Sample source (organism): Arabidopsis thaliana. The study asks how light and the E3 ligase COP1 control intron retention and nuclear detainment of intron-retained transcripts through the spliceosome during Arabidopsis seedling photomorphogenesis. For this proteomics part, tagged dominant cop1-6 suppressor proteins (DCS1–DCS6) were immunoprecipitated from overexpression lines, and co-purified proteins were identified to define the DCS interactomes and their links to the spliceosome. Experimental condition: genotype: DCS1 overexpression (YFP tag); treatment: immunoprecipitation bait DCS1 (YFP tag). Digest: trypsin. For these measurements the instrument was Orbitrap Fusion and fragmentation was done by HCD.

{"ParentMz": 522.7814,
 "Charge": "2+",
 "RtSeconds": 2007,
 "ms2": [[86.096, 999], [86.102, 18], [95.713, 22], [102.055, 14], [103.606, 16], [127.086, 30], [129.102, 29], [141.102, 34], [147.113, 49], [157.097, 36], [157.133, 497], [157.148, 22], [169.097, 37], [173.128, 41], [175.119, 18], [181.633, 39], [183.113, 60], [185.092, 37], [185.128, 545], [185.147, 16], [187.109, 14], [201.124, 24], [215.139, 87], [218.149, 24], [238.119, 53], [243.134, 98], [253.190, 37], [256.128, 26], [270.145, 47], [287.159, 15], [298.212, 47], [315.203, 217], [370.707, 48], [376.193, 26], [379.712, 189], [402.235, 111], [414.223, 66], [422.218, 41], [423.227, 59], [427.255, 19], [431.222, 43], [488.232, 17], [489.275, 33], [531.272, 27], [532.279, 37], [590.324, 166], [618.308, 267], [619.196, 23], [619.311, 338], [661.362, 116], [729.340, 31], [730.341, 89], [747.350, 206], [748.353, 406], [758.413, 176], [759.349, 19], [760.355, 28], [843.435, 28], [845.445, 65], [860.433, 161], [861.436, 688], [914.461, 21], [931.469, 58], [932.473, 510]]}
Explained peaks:
86.10  Imm-L/I
102.06  Imm-E
129.10  y1-H2O
141.10  internal-PA-CO
147.11  y1
157.10  internal-SP-CO
157.13  a2
169.10  internal-PA
185.09  internal-SP
185.13  b2
201.12  y2-NH3
215.14  internal-LE-CO
218.15  y2
238.12  internal-SPA-H2O
243.13  internal-LE
256.13  internal-SPA
298.21  b3
315.20  y3
402.24  y4
427.26  b4
531.27  y5
618.31  y6
729.34  y7-H2O
747.35  y7
860.43  y8
931.47  y9
Shortlist:
1) IALESESPAK | 99%
Modified residues: none
Formula: C45H77N11O17
Explained intensity: 51%
Bonds covered: 9 of 9
Observed mass: 1043.548 Da